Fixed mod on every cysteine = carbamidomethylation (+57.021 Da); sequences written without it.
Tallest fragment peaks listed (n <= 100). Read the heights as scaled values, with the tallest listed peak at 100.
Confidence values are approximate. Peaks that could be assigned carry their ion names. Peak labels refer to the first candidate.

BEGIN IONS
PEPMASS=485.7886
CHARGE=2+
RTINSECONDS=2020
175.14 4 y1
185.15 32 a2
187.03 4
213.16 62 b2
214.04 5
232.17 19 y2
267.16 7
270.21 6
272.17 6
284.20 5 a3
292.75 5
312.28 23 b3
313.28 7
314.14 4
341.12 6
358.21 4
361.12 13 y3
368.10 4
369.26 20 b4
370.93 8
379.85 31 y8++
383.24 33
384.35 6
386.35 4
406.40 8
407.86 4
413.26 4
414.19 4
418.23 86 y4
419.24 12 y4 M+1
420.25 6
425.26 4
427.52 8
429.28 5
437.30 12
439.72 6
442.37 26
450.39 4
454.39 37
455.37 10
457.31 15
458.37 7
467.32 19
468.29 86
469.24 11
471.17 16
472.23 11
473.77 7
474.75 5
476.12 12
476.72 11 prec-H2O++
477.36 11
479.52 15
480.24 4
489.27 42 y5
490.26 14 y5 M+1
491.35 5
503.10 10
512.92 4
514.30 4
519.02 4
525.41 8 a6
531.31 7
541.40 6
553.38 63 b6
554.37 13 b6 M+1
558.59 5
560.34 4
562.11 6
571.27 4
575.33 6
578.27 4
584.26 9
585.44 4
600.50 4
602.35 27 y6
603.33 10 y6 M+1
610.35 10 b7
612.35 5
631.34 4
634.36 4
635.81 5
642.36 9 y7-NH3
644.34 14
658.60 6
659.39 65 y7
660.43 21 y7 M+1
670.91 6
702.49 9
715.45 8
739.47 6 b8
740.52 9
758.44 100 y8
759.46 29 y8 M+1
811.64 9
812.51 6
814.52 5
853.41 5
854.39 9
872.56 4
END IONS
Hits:
- VLVGLAGEGR (0.99)
Calculated mass: 969.5607 Da
Protein match: Aminomethyltransferase (gcvT, U1FAV6)
Protein positions: 294-303
Taxon: Cutibacterium granulosum
Order taken from the database: V1-L2

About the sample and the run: Species: Cutibacterium granulosum DSM 20700. Proteins were subjected to digestion with trypsin. Instrument used: Orbitrap Fusion Lumos. Fragmentation used: CID. Fragments were measured at unit resolution, so match them within 0.5 m/z.